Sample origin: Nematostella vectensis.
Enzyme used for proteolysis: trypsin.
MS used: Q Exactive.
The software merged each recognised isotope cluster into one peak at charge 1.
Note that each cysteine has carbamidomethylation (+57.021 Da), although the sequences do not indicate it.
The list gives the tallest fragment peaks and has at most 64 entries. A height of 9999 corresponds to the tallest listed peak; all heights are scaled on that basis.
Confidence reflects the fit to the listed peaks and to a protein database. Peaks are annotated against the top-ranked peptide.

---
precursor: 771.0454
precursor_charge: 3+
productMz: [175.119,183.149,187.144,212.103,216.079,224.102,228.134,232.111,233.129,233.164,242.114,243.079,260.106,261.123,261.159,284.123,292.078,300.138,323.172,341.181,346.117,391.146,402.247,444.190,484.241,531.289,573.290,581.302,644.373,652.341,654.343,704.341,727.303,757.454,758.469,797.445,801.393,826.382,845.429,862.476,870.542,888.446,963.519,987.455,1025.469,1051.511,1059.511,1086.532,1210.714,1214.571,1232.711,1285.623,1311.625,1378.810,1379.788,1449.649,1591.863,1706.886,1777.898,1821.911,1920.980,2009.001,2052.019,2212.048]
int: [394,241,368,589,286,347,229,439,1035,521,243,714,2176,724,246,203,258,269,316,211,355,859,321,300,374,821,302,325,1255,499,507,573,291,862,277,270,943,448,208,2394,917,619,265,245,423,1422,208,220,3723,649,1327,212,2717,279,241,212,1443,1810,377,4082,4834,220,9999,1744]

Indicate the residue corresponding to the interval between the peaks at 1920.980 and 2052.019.
The residue mass of methionine (M) is 131.040, which matches the gap of 131.039.

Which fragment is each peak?
ion	m/z
y1	175.12
a2	232.11
b2	260.11
int. CM	292.08
b3	391.15
y5	581.30
y6	652.34
y15-NH3²⁺	845.43
y8	862.48
y9	963.52
y11	1232.71
b12	1449.65
y14	1591.86
y15	1706.89
y16	1821.91
y17	1920.98
y18	2052.02
y19	2212.05

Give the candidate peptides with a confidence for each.
#1 VCMVDDMLDRLTPLATAYAR, confident, 99%

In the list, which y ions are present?
y1, y5, y6, y8, y9, y11, y14, y15, y16, y17, y18 and y19.